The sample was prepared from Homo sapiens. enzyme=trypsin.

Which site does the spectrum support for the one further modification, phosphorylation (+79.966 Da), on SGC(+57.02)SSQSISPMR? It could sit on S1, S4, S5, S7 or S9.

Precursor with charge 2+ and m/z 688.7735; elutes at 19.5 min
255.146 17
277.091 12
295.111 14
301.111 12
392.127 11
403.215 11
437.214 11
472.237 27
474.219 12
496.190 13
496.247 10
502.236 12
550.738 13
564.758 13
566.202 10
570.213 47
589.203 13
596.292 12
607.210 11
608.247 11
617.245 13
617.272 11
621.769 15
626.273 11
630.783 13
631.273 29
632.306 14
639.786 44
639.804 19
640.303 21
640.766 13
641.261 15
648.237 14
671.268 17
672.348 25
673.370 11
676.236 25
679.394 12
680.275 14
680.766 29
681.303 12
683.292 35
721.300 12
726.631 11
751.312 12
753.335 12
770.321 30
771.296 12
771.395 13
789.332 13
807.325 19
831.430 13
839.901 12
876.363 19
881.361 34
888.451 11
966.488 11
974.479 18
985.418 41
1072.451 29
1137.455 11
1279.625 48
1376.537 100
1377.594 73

Answer: S9 (SGC(+57.02)SSQSIS(+79.97)PMR). A modification at S9 accounts for y4 at 570.213, y5 at 683.292 and b8 at 807.325, whereas one at S7 does not. Take y4 at 570.213, y5 at 683.292 and y6 at 770.321: this evidence fits S9 and not S5. What is seen for y4 at 570.213, y5 at 683.292 and y8 at 985.418 fits S9 and does not fit S4.

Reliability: 99%
Fragment annotation: b4 (392.127), y3 (403.215), y4-H3PO4 (472.237), y4 (570.213), b6-H2O (589.203), b6 (607.210), parent-H3PO4 2+ (639.786), y6-H3PO4 (672.348), b7-H2O (676.236), y5 (683.292), y6 (770.321), b8-H2O (789.332), b8 (807.325), b9-H3PO4 (876.363), y7-NH3 (881.361), y9-H3PO4 (974.479), y8 (985.418), y9 (1072.451), parent (1376.537)